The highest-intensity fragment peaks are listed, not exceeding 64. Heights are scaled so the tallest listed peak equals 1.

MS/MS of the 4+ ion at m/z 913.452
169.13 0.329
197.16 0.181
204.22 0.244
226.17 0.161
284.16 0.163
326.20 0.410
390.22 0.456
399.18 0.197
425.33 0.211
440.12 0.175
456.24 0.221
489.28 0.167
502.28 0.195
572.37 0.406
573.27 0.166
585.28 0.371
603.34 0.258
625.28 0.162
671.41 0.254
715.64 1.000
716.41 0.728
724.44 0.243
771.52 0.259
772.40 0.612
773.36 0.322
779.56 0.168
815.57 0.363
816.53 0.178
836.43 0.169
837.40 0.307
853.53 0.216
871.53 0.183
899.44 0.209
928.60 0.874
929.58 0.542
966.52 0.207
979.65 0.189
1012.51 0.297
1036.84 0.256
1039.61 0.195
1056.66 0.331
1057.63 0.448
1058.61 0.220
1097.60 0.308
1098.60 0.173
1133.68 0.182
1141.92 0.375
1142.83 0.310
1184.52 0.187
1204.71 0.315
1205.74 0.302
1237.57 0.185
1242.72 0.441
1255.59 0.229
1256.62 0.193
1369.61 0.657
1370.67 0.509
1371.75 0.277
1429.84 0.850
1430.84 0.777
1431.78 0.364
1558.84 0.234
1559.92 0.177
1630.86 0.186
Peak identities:
- y3 +HIR, 425.33
- y4 +F, 572.37
- y5 +V, 671.41
- y6 +T, 772.40
- y7 +V, 871.53
- y8 +G, 928.60
- y9 +E, 1057.63
- y10 +F, 1204.71
- y13 +PGA, 1429.84
- y13(2+), 715.64
- y14 +E, 1558.84
- y15(2+) +I, 836.43
- y19(2+), 1036.84
- y21(2+) +PL, 1141.92
- b6, 625.28
- b7 +V, 724.44
- b8 +L, 837.40
- b9 +E, 966.52
- b10 +M, 1097.60
- b11 +S, 1184.52
- b12 +A, 1255.59
- b13 +N, 1369.61
- y7-H2O, 853.53
- y9-H2O, 1039.61
- b12-H2O, 1237.57
- y4 iso1, 573.27
- y6 iso1, 773.36
- y8 iso1, 929.58
- y9 iso1, 1058.61
- b10 iso1, 1098.60
- y10 iso1, 1205.74
- b12 iso1, 1256.62
- b13 iso1, 1370.67
- y13 iso1, 1430.84
- y14 iso1, 1559.92
Best hit: GMN[Deamidated]ALHVLEMSANPLDNNGIEPGAFEGVTVFHIR, 90%
Mods: deamidation on N3; Calculated monoisotopic mass: 3649.7657 Da; Explained intensity: 61%; Backbone bonds with an ion: 20 of 33; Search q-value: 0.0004; Protein match: Asporin (ASPN, Q9BXN1); Position in protein: 193-226; Organism: Homo sapiens

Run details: Species sampled: Homo sapiens. Recorded for this sample: material: skeletal muscle biopsy; clinical group: healthy (no neuromuscular disorder); extract: whole tissue protein lysate, tryptic digest. Proteins were digested with trypsin. Setup: Orbitrap Fusion Lumos, HCD. MS2 resolution: low (0.5 m/z tolerance).